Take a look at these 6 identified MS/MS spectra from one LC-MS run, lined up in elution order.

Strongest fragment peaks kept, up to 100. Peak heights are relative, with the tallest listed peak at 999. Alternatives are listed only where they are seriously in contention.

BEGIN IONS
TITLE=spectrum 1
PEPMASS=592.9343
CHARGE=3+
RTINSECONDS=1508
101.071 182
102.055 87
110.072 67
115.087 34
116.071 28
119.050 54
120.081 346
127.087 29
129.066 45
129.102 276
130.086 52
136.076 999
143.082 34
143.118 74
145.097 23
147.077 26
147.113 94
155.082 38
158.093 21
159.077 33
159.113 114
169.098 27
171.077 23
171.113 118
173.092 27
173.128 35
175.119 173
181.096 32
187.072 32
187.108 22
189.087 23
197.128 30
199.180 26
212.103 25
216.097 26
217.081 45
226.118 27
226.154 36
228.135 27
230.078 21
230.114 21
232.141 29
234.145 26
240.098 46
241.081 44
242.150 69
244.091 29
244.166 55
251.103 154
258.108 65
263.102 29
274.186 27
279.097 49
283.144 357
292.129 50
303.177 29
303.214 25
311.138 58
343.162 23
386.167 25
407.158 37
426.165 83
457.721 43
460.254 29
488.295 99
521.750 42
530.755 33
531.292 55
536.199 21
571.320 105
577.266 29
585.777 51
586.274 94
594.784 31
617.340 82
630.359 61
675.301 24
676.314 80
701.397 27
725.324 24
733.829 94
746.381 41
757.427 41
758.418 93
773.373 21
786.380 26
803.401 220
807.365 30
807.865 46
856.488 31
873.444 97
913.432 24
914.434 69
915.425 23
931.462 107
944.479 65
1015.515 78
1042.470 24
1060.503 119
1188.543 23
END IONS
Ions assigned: [(101.071, "immonium Q"), (102.055, "immonium E"), (120.081, "immonium F"), (136.076, "immonium Y"), (158.093, "y1-NH3"), (159.077, "internal-GE-CO"), (175.119, "y1"), (187.072, "internal-GE"), (230.114, "internal-QE-CO"), (240.098, "internal-QE-H2O"), (251.103, "internal-DY-CO"), (258.108, "internal-QE"), (263.102, "internal-FD"), (279.097, "internal-DY"), (283.144, "a2"), (292.129, "internal-YQ"), (303.214, "y2"), (311.138, "b2"), (386.167, "internal-QEQ"), (407.158, "internal-DYQ"), (426.165, "b3"), (457.721, "y8-NH3^2+"), (488.295, "y4"), (521.750, "y9-H2O^2+"), (530.755, "y9^2+"), (536.199, "internal-DYQE"), (585.777, "y10-H2O^2+"), (586.274, "y10-NH3^2+"), (594.784, "y10^2+"), (617.340, "y5"), (676.314, "y11^2+"), (725.324, "y12-NH3^2+"), (733.829, "y12^2+"), (746.381, "y6"), (786.380, "y7-NH3"), (803.401, "y7"), (807.365, "y13^2+"), (807.865, "y13^2+ isotope"), (914.434, "y8-NH3"), (931.462, "y8"), (1060.503, "y9")]
Hits:
1. YFDYQEQGEEGQKR - 0.99
Elemental formula: C77H109N21O28
Cleavages seen: 12 of 13
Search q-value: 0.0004

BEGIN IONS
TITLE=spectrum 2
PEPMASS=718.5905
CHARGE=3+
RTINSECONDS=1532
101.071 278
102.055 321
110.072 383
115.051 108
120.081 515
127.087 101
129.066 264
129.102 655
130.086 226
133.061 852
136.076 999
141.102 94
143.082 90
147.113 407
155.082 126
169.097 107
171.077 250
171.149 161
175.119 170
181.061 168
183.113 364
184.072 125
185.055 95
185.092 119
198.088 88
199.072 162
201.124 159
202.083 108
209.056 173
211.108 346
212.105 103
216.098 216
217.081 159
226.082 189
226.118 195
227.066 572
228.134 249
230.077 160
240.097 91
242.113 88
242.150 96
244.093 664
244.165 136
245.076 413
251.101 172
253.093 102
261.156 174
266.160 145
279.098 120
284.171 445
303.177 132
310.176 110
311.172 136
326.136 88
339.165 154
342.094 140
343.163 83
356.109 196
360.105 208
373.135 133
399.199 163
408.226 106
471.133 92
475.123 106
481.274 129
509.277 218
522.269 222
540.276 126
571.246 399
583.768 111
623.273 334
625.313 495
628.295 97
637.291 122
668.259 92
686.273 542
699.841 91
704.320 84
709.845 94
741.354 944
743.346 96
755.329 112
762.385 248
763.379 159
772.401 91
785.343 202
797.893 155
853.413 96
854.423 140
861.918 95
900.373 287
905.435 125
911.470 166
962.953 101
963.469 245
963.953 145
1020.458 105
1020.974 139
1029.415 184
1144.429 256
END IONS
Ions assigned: [(101.071, "immonium Q"), (102.055, "immonium E"), (110.072, "immonium H"), (129.102, "y1-H2O"), (130.086, "y1-NH3"), (136.076, "immonium Y"), (147.113, "y1"), (216.098, "a2"), (226.082, "b2-H2O"), (227.066, "b2-NH3"), (244.093, "b2"), (266.160, "y2-H2O"), (284.171, "y2"), (342.094, "internal-DED-H2O"), (356.109, "b3-NH3"), (360.105, "internal-DED"), (373.135, "b3"), (399.199, "y3"), (471.133, "b4-NH3"), (571.246, "y5"), (668.259, "y6-H2O"), (686.273, "y6"), (785.343, "y7"), (900.373, "y8"), (1029.415, "y9"), (1144.429, "y10")]
Hits:
1. DQEDEDDYDEDVDGDDHK - 0.99
Elemental formula: C84H116N22O45
Cleavages seen: 11 of 17
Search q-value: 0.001

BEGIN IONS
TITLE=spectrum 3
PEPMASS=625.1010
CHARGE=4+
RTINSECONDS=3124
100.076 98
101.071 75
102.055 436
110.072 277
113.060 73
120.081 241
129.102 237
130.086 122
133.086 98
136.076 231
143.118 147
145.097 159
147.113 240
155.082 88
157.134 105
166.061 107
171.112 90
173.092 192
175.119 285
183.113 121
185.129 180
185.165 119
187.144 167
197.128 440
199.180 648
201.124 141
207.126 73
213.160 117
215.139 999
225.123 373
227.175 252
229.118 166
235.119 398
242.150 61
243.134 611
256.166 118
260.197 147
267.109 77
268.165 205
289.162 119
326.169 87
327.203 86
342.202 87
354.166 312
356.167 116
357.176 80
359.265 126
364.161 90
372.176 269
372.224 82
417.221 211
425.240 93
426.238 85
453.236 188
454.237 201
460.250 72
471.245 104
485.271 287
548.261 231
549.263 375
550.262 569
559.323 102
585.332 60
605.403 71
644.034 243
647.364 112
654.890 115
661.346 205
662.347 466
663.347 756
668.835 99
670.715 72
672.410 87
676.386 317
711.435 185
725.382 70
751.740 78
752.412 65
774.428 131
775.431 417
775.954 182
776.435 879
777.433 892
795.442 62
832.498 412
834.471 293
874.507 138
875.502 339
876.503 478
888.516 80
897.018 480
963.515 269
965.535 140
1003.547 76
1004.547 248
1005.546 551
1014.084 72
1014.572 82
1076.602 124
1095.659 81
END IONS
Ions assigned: [(101.071, "immonium Q"), (102.055, "immonium E"), (110.072, "immonium H"), (175.119, "y1"), (199.180, "a2"), (227.175, "b2"), (327.203, "internal-QVV"), (354.166, "internal-ELE-H2O"), (364.161, "internal-PHE"), (372.176, "internal-ELE"), (453.236, "b4-H2O"), (460.250, "y4"), (471.245, "b4"), (559.323, "y5"), (644.034, "y17^3+"), (654.890, "y12^2+"), (672.410, "y6"), (676.386, "y18^3+"), (711.435, "y13^2+"), (775.954, "y14^2+"), (795.442, "y21^3+"), (832.498, "y15^2+"), (897.018, "y16^2+"), (1014.084, "y18^2+"), (1095.659, "y10")]
Hits:
1. LLEDPHELELGRPQVVIVSPTR - 0.99
Elemental formula: C111H185N31O34
Cleavages seen: 14 of 21
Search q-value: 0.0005

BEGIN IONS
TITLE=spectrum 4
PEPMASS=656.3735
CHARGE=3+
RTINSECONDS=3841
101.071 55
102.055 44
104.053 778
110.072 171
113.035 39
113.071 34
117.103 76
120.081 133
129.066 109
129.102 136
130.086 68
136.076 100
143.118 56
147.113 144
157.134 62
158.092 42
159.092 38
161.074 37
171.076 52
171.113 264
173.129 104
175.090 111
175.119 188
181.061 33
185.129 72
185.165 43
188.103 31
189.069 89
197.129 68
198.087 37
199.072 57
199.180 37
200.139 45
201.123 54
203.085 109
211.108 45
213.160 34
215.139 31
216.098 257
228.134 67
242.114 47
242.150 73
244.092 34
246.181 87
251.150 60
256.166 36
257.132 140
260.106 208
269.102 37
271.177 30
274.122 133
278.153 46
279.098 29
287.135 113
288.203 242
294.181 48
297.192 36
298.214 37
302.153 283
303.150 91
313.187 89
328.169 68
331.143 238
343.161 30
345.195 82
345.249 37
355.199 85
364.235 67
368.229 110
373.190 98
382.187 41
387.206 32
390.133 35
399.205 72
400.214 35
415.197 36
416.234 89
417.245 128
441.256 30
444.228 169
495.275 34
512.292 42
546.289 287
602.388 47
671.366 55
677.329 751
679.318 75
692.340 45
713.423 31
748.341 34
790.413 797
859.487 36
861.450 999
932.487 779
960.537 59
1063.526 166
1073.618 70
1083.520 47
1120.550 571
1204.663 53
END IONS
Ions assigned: [(101.071, "immonium Q"), (102.055, "immonium E"), (104.053, "immonium M"), (110.072, "immonium H"), (129.102, "y1-H2O"), (130.086, "y1-NH3"), (147.113, "y1"), (173.129, "y3^2+"), (188.103, "a2"), (198.087, "b2-H2O"), (199.072, "b2-NH3"), (216.098, "b2"), (246.181, "y2"), (287.135, "b3"), (298.214, "internal-ALL"), (345.249, "y3"), (364.235, "internal-LLH"), (400.214, "b4"), (495.275, "internal-LLHM"), (602.388, "y6"), (671.366, "y12^2+"), (713.423, "y7-NH3"), (859.487, "y8"), (960.537, "y9"), (1073.618, "y10"), (1204.663, "y11")]
Hits:
1. TNALLLHMLTEQSGLVVK - 0.99
Elemental formula: C87H151N23O26S
Cleavages seen: 12 of 17
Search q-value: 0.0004

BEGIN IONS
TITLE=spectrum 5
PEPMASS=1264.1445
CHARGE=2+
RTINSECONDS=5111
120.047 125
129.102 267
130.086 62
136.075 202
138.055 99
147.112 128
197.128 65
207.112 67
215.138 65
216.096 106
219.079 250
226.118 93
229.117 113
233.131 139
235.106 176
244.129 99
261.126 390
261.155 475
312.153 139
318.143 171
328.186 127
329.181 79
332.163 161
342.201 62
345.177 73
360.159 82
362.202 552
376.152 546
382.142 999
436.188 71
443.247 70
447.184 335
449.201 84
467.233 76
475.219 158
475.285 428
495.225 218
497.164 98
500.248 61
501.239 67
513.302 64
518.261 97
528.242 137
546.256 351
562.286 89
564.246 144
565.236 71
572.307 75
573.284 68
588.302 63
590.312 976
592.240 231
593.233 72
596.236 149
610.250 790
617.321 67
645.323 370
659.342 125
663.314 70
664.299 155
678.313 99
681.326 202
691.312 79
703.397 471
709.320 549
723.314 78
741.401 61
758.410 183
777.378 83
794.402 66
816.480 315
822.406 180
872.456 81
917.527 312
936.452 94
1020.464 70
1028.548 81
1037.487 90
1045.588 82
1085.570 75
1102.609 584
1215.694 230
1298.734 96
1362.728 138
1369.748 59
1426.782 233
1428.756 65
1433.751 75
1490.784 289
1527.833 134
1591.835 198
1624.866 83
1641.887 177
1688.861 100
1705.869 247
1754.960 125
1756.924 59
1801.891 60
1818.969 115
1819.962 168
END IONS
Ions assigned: [(129.102, "y1-H2O"), (130.086, "y1-NH3"), (136.075, "immonium Y"), (147.112, "y1"), (197.128, "internal-TL-H2O"), (207.112, "a2"), (215.138, "internal-TL"), (216.096, "internal-NT"), (219.079, "internal-AM[Oxidation]"), (229.117, "internal-LD"), (233.131, "internal-M[Oxidation]L-CO"), (235.106, "b2"), (244.129, "y2-NH3"), (261.126, "internal-M[Oxidation]L"), (261.155, "y2"), (318.143, "b3-CH4SO"), (328.186, "internal-LDV"), (329.181, "internal-LNT"), (332.163, "internal-AM[Oxidation]L"), (342.201, "internal-LID"), (345.177, "y3-NH3"), (362.202, "y3"), (376.152, "internal-M[Oxidation]LD"), (382.142, "b3"), (443.247, "internal-TLID"), (467.233, "a4"), (475.219, "internal-M[Oxidation]LDV"), (475.285, "y4"), (495.225, "b4"), (546.256, "b5-CH4SO"), (572.307, "y5-H2O"), (573.284, "y5-NH3"), (590.312, "y5"), (592.240, "b5-H2O"), (610.250, "b5"), (645.323, "b6-CH4SO"), (681.326, "a6"), (691.312, "b6-H2O"), (703.397, "y6"), (709.320, "b6"), (758.410, "b7-CH4SO"), (816.480, "y7"), (822.406, "b7"), (917.527, "y8"), (936.452, "b8"), (1020.464, "b9-NH3"), (1028.548, "y9-NH3"), (1037.487, "b9"), (1045.588, "y9"), (1085.570, "y10-NH3"), (1102.609, "y10"), (1215.694, "y11"), (1298.734, "y12-CH4SO"), (1362.728, "y12"), (1426.782, "y14-CH4SO"), (1433.751, "y13"), (1490.784, "y14"), (1527.833, "y15-CH4SO"), (1591.835, "y15"), (1688.861, "y16-NH3"), (1705.869, "y16"), (1754.960, "y17-CH4SO"), (1818.969, "y17"), (1819.962, "y17 isotope")]
Hits:
1. YAM[Oxidation]LDVLNTGAM[Oxidation]IGQTLIDLTNK - 0.99
Elemental formula: C109H183N27O37S2
Cleavages seen: 21 of 22
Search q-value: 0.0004

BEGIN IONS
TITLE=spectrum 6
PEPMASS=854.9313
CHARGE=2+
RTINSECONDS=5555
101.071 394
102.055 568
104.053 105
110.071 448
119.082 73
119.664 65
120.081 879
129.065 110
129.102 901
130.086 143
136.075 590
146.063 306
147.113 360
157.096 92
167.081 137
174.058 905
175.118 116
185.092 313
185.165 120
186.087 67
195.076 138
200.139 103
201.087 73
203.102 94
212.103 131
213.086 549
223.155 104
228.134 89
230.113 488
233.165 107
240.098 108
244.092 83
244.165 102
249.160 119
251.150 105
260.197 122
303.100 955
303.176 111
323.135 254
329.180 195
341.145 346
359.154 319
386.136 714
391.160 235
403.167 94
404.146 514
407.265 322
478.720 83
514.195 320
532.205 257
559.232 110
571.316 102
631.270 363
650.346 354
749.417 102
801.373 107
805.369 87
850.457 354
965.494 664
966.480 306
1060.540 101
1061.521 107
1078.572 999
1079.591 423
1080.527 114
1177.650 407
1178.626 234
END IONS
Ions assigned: [(101.071, "immonium Q"), (102.055, "immonium E"), (104.053, "immonium M"), (120.081, "immonium F"), (129.102, "y1-H2O"), (130.086, "y1-NH3"), (146.063, "a1"), (147.113, "y1"), (174.058, "b1"), (200.139, "internal-QV-CO"), (212.103, "internal-TQ-H2O"), (228.134, "internal-QV"), (230.113, "internal-TQ"), (244.092, "internal-NE"), (260.197, "y2"), (303.100, "b2"), (329.180, "internal-TQV"), (341.145, "internal-ETQ-H2O"), (359.154, "internal-ETQ"), (386.136, "b3-H2O"), (391.160, "internal-NEF"), (404.146, "b3"), (407.265, "y3"), (514.195, "b4-H2O"), (532.205, "b4"), (631.270, "b5"), (650.346, "y5"), (749.417, "y6"), (850.457, "y7"), (965.494, "y8"), (1078.572, "y9"), (1177.650, "y10")]
Hits:
1. [Acetyl]-METQVIDTVNEFLK - 0.99
Elemental formula: C75H121N17O26S
Cleavages seen: 12 of 13
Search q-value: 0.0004

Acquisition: organism=Drosophila melanogaster. The sample: strain: w1118; material: ovary; genotype: wild type (control); time: 3-5 days old; treatment: Nxf3 immunoprecipitation; extract: anti-Nxf3 immunoprecipitate, on-bead trypsin digest. Digestion of the proteins employed trypsin. How were the spectra acquired? On Q Exactive HF, using HCD.